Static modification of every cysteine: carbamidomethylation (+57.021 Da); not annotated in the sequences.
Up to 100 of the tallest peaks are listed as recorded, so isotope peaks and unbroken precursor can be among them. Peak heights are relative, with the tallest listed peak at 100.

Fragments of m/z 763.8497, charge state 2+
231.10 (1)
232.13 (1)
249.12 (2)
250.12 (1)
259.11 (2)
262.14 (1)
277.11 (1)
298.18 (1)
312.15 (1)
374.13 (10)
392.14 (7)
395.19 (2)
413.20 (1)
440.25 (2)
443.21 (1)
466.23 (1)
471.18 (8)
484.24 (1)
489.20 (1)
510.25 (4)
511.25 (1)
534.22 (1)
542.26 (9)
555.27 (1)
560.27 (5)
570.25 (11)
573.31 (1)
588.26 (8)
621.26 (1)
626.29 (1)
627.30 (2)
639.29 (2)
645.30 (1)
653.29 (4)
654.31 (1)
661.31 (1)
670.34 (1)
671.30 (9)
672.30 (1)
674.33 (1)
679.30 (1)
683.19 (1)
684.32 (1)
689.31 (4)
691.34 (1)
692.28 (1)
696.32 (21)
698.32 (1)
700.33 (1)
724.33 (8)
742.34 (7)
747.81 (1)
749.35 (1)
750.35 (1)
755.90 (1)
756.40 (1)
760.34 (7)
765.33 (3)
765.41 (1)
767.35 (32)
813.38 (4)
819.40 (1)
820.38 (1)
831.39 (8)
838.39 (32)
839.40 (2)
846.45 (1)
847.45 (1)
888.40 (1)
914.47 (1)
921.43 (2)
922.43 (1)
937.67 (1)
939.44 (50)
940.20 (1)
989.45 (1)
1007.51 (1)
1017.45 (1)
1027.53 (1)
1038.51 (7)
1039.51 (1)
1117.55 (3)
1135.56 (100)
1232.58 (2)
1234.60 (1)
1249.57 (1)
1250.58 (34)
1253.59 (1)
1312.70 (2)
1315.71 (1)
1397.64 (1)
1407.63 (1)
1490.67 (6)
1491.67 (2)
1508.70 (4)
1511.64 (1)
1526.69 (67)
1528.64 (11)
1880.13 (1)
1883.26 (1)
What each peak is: y2 +DK (262.14) | y4 +TF (510.25) | y5 +E (639.29) | y6 +G (696.32) | y7 +A (767.35) | y8 +A (838.39) | y9 +T (939.44) | y10 +V (1038.51) | y11 +P (1135.56) | y12 +D (1250.58) | y13 +F (1397.64) | b2 +EF (277.11) | b3 +D (392.14) | b4 +P (489.20) | b5 +V (588.26) | b6 +T (689.31) | b7 +A (760.34) | b8 +A (831.39) | b9 +G (888.40) | b10 +E (1017.45) | y7-H2O (749.35) | y8-H2O (820.38) | y9-H2O (921.43) | y11-H2O (1117.55) | y12-H2O (1232.58) | b2-H2O (259.11) | b3-H2O (374.13) | b4-H2O (471.18) | b5-H2O (570.25) | b6-H2O (671.30) | b7-H2O (742.34) | b8-H2O (813.38) | a2 (249.12) | a5 (560.27) | a6 (661.31) | a10 (989.45) | parent (1526.69) | internal PVT (298.18) | internal DPVT (413.20) | internal PVTAA (440.25) | a2 isotope (250.12) | y4 isotope (511.25) | b6-H2O isotope (672.30) | y8 isotope (839.40) | y9-H2O isotope (922.43) | y10 isotope (1039.51)
Hits:
1. EFDPVTAAGETFDK (99%)
Calculated monoisotopic mass: 1525.6937 Da
Error: -5.8 ppm
Share of listed intensity explained: 84%
Bonds covered: 11 of 13
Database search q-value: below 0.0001
Protein: Phosphatidylinositol transfer protein SFH5 (PDIGIT_LOCUS13756, A0A9W4UQR0)
Stretches of unproven order: T11-F12, D13-K14

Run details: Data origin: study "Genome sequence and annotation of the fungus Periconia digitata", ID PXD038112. Source organism: Periconia digitata. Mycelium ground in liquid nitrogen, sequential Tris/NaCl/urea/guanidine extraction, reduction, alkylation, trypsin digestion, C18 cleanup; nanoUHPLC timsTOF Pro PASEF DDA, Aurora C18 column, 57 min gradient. Sample details: strain: Y3 (CNCM I-4278); material: mycelium. Protease for the digest: trypsin. Which instrument? timsTOF Pro.